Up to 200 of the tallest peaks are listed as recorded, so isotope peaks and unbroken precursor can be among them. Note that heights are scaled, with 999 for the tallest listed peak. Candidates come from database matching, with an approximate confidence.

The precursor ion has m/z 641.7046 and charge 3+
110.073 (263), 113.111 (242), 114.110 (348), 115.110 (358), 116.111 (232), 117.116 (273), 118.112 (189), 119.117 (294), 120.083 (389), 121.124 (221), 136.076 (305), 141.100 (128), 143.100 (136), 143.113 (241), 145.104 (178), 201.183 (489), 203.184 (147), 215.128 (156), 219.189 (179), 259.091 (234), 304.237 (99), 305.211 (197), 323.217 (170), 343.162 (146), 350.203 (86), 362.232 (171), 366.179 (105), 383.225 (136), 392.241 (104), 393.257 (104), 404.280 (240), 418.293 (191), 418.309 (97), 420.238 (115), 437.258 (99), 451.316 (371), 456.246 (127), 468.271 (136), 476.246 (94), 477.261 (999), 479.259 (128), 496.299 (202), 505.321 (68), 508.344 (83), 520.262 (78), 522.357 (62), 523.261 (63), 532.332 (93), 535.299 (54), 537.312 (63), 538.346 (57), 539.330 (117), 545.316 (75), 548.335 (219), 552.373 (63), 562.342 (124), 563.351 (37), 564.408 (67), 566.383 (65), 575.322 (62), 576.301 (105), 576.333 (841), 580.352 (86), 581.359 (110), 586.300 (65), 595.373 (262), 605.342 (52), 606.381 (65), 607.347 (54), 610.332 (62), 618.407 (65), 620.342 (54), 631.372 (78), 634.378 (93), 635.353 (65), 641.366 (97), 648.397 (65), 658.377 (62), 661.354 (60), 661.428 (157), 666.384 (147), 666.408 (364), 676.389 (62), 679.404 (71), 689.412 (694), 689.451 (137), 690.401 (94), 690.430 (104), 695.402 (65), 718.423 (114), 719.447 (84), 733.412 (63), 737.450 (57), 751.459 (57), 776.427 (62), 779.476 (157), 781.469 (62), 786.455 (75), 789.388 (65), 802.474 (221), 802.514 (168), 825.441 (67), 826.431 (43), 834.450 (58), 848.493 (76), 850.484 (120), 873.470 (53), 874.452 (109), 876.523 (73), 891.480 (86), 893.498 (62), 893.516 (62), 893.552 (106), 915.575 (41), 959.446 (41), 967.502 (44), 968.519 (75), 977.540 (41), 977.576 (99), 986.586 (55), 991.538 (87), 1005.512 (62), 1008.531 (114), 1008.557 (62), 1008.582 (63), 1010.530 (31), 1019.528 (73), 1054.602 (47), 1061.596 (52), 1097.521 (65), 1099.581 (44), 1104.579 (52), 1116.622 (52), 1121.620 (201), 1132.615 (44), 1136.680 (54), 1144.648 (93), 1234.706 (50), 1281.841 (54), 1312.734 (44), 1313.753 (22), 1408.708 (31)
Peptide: (+304.21)-GDVLIIDNLAVLHAR
Confidence in the match: 99%
Formula: C79[13C]7H147N24[15N]O24
Theoretical neutral mass: 1922.1256 Da
Precursor error: -17.5 ppm
Intensity explained: 39%
Backbone bonds with an ion: 11 of 14
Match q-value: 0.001
Stretches of unproven order: L12-R15
Peak identities: 110.073 -> Imm-H, 113.111 -> tag reporter, 114.110 -> tag reporter, 115.110 -> tag reporter, 116.111 -> tag reporter, 117.116 -> tag reporter, 118.112 -> tag reporter, 119.117 -> tag reporter, 305.211 -> tag ion, 343.162 -> int IDN, 362.232 -> b1, 456.246 -> int IIDN, 477.261 -> b2, 496.299 -> y4, 548.335 -> a3, 576.333 -> b3, 595.373 -> y5, 666.408 -> y6, 689.412 -> b4, 779.476 -> y7, 781.469 -> y14^2+, 893.516 -> y8, 915.575 -> b6, 991.538 -> y9-NH3, 1008.557 -> y9, 1121.620 -> y10, 1144.648 -> b8, 1234.706 -> y11

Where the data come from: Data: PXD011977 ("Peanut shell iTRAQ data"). Sample: Arachis hypogaea. Recorded for this sample: run type: fraction series; material: shell; extract: high-pH reversed-phase peptide fraction; itraq channels: mixed treatment conditions. Protease used: trypsin. The spectra were recorded on TripleTOF 5600.